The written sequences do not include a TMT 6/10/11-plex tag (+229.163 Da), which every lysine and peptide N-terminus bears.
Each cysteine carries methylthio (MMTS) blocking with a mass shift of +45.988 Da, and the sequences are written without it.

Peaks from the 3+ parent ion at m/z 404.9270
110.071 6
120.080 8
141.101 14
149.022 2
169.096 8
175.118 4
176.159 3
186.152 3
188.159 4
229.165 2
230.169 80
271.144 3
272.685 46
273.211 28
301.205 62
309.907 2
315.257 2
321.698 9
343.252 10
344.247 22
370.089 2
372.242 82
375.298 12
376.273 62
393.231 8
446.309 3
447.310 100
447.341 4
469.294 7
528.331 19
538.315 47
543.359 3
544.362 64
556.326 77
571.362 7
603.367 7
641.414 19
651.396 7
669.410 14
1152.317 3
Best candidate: AAPSLPAK
P(correct): 99%
Other possibilities: nothing close
Mods: only the fixed ones; Chemical formula: C50[13C]8H99N11[15N]2O14; Theoretical neutral mass: 1211.7644 Da; Precursor mass error: -4.3 ppm; Bonds covered: 7 of 7; Protein match: Nucleolar and coiled-body phosphoprotein 1 (Nolc1, P41777); Position in protein: 462-469; Organism: Rattus norvegicus
Fragment annotation:
110.071 6 ?
120.080 8 ?
141.101 14 internal AP-CO
149.022 2 ?
169.096 8 internal AP
175.118 4 ?
176.159 3 ?
186.152 3 ?
188.159 4 ?
229.165 2 ?
230.169 80 intact tag
271.144 3 ?
272.685 46 y3^2
273.211 28 a1
301.205 62 b1
309.907 2 ?
315.257 2 ?
321.698 9 ?
343.252 10 ?
344.247 22 a2
370.089 2 ?
372.242 82 b2
375.298 12 ?
376.273 62 y1
393.231 8 ?
446.309 3 ?
447.310 100 y2
447.341 4 ?
469.294 7 b3
528.331 19 a4
538.315 47 b4-H2O
543.359 3 ?
544.362 64 y3
556.326 77 b4
571.362 7 ?
603.367 7 ?
641.414 19 a5
651.396 7 b5-H2O
669.410 14 b5
1152.317 3 ?

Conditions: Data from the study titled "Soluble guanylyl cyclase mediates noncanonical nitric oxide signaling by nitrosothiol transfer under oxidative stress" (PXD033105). Species in the dataset: Mus musculus and Rattus norvegicus. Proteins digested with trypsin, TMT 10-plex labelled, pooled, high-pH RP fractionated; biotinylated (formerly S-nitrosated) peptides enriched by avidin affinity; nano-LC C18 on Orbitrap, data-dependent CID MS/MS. Digestion: trypsin. Analysis was carried out on Q Exactive HF.